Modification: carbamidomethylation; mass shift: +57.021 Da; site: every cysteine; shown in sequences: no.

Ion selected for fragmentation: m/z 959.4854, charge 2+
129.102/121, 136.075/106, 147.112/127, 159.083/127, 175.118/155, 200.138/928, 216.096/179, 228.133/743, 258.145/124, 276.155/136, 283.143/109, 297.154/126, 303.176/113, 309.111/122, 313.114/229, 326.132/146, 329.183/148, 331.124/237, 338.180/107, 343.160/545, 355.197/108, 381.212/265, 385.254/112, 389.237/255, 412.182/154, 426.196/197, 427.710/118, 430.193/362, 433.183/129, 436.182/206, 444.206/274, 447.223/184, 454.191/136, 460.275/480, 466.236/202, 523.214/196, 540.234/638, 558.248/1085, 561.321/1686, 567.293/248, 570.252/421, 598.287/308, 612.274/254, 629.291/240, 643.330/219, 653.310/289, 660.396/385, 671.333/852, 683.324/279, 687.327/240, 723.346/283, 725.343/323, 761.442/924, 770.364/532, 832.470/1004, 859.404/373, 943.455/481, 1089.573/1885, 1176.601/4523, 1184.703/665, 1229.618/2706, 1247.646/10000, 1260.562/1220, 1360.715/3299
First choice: NIDSQIASEQATVTALEK
Assignment confidence: 99%
PTMs: none; Precursor mass error: -6.7 ppm; Matched intensity: 80%; Precursor neutral mass: 1916.956 Da; Residues whose order the peaks leave open: N1-I2, E9-Q10
Ions assigned:
- 129.102: y1-H2O
- 147.112: y1
- 200.138: a2
- 216.096: internal SQ
- 228.133: b2
- 258.145: y2-H2O
- 276.155: y2
- 313.114: internal DSQ-H2O
- 326.132: b3-NH3
- 331.124: internal DSQ
- 343.160: b3
- 389.237: y3
- 412.182: b4-H2O
- 430.193: b4
- 444.206: internal IDSQ
- 460.275: y4
- 540.234: b5-H2O
- 558.248: b5
- 561.321: y5
- 653.310: b6-H2O
- 660.396: y6
- 671.333: b6
- 725.343: b7-NH3
- 761.442: y7
- 832.470: y8
- 1089.573: y10
- 1176.601: y11
- 1229.618: y12-H2O
- 1247.646: y12
- 1360.715: y13

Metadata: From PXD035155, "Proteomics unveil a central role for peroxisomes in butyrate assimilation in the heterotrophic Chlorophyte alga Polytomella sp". Derived from Polytomella sp. SAG 198.80. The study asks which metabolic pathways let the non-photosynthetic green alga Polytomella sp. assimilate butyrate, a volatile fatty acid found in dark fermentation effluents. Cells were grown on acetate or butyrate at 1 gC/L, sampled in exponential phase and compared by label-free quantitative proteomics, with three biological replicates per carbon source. Sample conditions: strain: SAG 198.80; material: cells; medium: HAP medium with acetate (1 gC/L); time: exponential growth phase. The protein sample was treated with trypsin for digestion. Mass spectrometer used: Q Exactive HF.